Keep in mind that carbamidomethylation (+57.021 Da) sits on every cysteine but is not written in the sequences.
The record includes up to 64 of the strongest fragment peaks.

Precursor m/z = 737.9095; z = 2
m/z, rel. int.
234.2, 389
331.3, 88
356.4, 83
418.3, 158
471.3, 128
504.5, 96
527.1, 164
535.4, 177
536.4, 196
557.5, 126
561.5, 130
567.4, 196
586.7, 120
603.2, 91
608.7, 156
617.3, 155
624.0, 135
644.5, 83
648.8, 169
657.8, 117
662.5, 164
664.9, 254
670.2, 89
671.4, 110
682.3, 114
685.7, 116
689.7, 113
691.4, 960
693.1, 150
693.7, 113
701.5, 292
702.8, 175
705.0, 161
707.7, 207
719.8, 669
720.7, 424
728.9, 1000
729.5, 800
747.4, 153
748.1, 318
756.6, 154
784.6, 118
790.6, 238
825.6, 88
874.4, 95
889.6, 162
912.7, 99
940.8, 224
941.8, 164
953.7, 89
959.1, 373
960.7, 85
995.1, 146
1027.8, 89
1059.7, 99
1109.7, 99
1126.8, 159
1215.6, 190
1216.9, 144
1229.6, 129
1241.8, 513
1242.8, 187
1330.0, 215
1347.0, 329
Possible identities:
1) KINTEVVGVSVDSK 0.99
Precursor mass error: +0.4 ppm
Share of listed intensity explained: 39%
Protein match: thioredoxin-dependent peroxiredoxin (ACA1_259510, L8GF83)
Protein positions: 66-79
Organism: Acanthamoeba castellanii
Residues whose order the peaks leave open: I2-N3, T4-E5, G8-V9, S13-K14
Interpreted peaks:
  234.2 y(2)
  535.4 y(5)
  691.4 y(7)
  790.6 y(8)
  889.6 y(9)
  1347.0 y(13)
  356.4 b(3)
  586.7 b(5)
  685.7 b(6)
  784.6 b(7)
  940.8 b(9)
  1027.8 b(10)
  1126.8 b(11)
  1241.8 b(12)
  331.3 y(3)-H2O
  1109.7 b(11)-NH3
  728.9 precursor-H2O²⁺
  941.8 b(9) iso1
  1242.8 b(12) iso1

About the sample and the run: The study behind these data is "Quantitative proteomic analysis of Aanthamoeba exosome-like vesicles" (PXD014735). The origin of the sample is Acanthamoeba castellanii. Sample details: strain: ATCC 30010; material: extracellular vesicles from culture supernatant; medium: PYG medium (proteose peptone yeast extract glucose); extract: exosome-like vesicle protein, trypsin digest, desalted. The digest was prepared with trypsin. Note that the data were acquired on LTQ Orbitrap with CID fragmentation. Fragment masses are of low resolution, good to about 0.5 m/z.